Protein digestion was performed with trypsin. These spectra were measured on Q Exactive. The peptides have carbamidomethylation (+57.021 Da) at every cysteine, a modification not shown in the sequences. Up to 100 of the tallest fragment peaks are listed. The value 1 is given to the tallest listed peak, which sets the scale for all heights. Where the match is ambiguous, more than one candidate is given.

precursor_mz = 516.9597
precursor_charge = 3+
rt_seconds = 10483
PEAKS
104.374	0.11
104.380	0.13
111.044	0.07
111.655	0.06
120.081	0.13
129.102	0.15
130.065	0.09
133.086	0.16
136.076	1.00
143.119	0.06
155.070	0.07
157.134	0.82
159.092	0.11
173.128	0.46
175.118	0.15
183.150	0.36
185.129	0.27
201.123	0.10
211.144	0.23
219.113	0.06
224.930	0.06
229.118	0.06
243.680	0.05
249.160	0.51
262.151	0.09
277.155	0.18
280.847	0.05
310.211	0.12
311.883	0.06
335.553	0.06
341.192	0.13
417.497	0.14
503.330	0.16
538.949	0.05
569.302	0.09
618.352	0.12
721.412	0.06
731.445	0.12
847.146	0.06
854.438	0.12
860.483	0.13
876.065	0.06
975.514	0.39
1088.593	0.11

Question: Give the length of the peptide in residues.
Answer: Its length is 13 residues.

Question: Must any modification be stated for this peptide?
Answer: No, nothing to report.

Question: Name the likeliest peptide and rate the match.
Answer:
- AIIYIDEIDKISR - secure, 99%

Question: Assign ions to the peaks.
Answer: 136.076 immonium Y; 157.134 a2; 173.128 int IS-CO; 175.118 y1; 185.129 b2; 201.123 int IS; 229.118 int ID; 249.160 int IY-CO; 262.151 y2; 277.155 int IY; 503.330 y4; 618.352 y5; 731.445 y6; 860.483 y7; 975.514 y8; 1088.593 y9